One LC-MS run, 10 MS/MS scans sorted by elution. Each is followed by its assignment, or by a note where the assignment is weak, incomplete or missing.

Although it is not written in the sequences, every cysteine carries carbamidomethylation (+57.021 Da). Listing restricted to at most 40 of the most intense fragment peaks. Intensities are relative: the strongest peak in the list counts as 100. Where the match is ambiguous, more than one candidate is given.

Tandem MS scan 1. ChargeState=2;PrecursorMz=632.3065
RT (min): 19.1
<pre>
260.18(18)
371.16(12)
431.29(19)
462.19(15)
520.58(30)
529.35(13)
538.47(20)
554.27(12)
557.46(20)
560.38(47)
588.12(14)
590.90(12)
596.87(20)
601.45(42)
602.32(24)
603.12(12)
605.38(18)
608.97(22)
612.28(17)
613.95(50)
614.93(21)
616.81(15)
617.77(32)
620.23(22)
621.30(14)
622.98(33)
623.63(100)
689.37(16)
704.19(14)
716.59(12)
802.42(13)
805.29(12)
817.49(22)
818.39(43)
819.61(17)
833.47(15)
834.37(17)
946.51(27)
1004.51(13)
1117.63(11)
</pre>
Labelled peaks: -
Top candidate: not identified
Precursor neutral mass: 1262.598 Da

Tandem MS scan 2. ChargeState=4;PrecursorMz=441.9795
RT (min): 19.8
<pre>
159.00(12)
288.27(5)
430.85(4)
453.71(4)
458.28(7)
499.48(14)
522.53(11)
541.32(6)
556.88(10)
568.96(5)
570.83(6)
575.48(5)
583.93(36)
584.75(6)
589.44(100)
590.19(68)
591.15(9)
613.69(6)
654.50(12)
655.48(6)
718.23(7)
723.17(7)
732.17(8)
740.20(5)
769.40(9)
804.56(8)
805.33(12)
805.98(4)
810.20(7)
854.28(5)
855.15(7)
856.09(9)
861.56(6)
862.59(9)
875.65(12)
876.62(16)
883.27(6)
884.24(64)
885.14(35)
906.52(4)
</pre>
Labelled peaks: -
Top candidate: none found
Precursor neutral mass: 1763.889 Da

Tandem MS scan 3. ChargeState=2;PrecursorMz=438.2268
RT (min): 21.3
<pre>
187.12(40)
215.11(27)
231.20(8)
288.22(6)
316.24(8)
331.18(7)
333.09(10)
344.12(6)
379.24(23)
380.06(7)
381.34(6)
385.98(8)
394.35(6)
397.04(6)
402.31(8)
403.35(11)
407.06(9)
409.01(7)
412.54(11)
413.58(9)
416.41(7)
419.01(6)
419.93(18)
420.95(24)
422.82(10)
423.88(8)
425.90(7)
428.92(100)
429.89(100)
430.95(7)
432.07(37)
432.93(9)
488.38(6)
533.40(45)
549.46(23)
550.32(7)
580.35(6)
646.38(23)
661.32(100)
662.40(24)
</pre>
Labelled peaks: 432.07 y4; 533.40 y5 +T; 646.38 y6 +I; 381.34 y7^2 +D; 187.12 y2-17; 428.92 p-18^2; 432.93 y4 iso1
Top candidate: NDITIDGK
Match confidence: moderate, 70%
Precursor neutral mass: 874.439 Da

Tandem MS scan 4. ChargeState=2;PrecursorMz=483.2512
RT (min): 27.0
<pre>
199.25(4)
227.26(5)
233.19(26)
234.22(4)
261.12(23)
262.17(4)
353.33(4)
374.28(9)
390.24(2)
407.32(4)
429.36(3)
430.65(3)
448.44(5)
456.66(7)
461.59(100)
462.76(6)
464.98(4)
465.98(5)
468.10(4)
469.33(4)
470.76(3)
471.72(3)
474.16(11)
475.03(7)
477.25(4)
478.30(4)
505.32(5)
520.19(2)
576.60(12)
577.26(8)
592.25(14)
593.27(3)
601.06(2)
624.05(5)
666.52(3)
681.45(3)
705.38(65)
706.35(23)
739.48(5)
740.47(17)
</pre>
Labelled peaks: 592.25 y5; 705.38 y6 +L; 261.12 b2 +FI; 374.28 b3 +L; 505.32 b4 +M; 227.26 y2-17; 233.19 a2; 474.16 p-18^2; 593.27 y5 iso1; 706.35 y6 iso1
Top candidate: FILMGCPK
Match confidence: low, 55%
Precursor neutral mass: 964.488 Da

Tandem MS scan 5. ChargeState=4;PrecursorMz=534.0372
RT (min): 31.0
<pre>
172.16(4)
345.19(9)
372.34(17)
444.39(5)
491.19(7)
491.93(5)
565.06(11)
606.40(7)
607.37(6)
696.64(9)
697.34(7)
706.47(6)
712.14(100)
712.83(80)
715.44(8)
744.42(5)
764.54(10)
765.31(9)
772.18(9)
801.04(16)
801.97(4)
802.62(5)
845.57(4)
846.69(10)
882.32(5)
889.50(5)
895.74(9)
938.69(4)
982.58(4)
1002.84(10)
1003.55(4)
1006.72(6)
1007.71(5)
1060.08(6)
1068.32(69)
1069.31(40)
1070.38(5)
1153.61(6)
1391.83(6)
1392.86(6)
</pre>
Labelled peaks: -
Top candidate: not identified
Precursor neutral mass: 2132.120 Da

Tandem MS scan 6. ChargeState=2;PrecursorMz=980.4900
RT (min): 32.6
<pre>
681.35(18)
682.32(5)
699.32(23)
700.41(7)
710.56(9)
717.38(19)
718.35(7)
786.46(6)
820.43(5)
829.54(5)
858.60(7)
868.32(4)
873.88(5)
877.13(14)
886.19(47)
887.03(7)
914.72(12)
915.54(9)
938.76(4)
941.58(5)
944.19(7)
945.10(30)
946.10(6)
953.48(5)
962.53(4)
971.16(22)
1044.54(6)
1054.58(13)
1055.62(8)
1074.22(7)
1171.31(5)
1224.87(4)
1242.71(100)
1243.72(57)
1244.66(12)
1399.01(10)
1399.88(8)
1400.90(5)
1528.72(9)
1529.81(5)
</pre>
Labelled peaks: -
Top candidate: none found
Precursor neutral mass: 1958.965 Da

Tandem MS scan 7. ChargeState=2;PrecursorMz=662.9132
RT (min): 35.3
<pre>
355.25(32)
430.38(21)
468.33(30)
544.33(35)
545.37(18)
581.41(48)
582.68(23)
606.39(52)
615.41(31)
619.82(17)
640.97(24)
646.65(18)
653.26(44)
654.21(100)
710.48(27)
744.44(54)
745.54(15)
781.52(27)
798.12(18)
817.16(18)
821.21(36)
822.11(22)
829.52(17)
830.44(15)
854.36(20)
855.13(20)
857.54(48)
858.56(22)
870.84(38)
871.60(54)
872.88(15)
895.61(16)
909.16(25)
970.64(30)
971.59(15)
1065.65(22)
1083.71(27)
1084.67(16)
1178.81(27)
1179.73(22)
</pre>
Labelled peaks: -
Top candidate: none found
Precursor neutral mass: 1323.812 Da

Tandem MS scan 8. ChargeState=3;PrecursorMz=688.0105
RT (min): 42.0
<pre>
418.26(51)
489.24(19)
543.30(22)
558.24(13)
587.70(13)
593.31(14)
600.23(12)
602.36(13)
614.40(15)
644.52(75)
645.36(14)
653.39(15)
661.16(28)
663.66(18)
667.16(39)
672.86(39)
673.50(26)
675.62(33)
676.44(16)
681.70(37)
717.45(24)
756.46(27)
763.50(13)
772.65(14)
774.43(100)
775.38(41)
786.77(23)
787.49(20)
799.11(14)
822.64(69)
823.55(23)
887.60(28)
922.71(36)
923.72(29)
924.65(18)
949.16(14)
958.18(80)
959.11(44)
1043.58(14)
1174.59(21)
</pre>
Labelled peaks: 418.26 y4; 489.24 y5 +A; 602.36 y6 +L; 717.45 y7 +D; 774.43 y8 +G; 887.60 y9 +L; 653.39 y13^2; 543.30 b5; 614.40 b6 +A; 756.46 b8 +AA; 1043.58 b11 +TAD; 1174.59 b12 +M; 587.70 b12^2; 644.52 b13^2 +L; 672.86 b14^2 +G; 786.77 b16^2 +DL; 822.64 b17^2 +A; 922.71 b19^2 +EA; 958.18 b20^2 +A; 949.16 b20-18^2; 681.70 p-18^3; 775.38 y8 iso1
Top candidate: TLNDVAAATADMLGDLAEAAK selected as M+1
Match confidence: high, 90%
Modifications: none
Intensity explained: 67%
Precursor neutral mass: 2061.010 Da (M+1 peak)

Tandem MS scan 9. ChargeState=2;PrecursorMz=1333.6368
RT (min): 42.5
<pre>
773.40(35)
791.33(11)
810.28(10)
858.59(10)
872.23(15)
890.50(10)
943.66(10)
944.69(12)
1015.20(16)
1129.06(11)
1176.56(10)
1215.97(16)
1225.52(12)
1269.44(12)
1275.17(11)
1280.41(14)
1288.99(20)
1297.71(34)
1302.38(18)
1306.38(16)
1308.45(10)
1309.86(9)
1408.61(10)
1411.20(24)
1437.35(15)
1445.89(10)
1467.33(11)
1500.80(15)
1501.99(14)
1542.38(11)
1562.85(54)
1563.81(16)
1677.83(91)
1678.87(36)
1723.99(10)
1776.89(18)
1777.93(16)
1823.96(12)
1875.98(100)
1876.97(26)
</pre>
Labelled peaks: -
Top candidate: unknown
Precursor neutral mass: 2665.259 Da

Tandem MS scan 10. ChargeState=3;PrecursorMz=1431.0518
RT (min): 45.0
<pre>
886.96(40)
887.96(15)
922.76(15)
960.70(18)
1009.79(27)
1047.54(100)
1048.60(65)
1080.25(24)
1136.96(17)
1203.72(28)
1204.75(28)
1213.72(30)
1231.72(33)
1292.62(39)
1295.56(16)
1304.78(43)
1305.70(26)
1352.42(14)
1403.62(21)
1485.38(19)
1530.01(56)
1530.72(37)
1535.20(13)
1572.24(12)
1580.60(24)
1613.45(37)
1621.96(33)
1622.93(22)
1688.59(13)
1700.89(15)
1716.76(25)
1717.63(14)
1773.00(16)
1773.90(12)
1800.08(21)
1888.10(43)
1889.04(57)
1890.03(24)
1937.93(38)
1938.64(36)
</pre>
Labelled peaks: -
Top candidate: unidentified
Precursor neutral mass: 4290.134 Da

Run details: Sample origin: Eubacterium limosum. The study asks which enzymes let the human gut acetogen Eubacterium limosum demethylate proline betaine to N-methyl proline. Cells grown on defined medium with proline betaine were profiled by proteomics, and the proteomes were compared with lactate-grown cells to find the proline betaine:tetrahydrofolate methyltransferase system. Sample conditions: strain: ATCC 8486; material: cells; medium: defined medium with 50 mM proline betaine; treatment: growth substrate proline betaine. Digestion protease: trypsin. MS instrument: Orbitrap Fusion. MS2 resolution: low (0.5 m/z tolerance).